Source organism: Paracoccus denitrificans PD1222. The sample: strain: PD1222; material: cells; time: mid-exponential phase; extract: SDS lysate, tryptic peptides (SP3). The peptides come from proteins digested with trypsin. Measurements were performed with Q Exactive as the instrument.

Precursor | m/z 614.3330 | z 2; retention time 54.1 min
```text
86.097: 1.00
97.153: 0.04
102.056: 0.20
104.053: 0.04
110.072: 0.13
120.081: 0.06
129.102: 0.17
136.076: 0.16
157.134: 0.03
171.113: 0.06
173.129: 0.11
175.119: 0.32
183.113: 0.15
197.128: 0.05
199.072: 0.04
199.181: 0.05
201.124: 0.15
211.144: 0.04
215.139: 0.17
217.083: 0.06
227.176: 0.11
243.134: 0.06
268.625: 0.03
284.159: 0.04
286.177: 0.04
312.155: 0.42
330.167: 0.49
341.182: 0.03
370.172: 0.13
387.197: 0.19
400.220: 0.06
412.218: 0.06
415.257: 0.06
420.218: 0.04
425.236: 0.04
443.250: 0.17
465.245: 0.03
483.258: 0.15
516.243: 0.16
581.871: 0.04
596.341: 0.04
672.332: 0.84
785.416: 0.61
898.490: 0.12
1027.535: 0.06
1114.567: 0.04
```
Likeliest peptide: LSEIIGVEPDR
Probability: 99%
Chemical formula: C53H90N14O19
Calculated monoisotopic mass: 1226.6507 Da
Precursor error: +0.6 ppm
Explained intensity: 80%
Cleavages seen: 8 of 10
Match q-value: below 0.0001
Taxon: Paracoccus denitrificans
Measured neutral mass: 1226.651 Da
Residues the ladder does not order: G6-V7, P9-D10
Ions assigned: 86.10: immonium L/I | 672.33: y6 | 785.42: y7 | 330.17: b3 | 312.16: b3-H2O | 175.12: y1 | 102.06: immonium E | 387.20: y3 | 443.25: b4 | 215.14: int EI-CO | 516.24: y4 | 183.11: b2-H2O | 201.12: b2 | 370.17: y3-NH3 | 227.18: int II | 173.13: a2 | 1027.54: y9 | 217.08: int SE | 415.26: a4 | 243.13: int EI | 171.11: int IG | 199.18: int II-CO | 1114.57: y10 | 199.07: int SE-H2O | 425.24: b4-H2O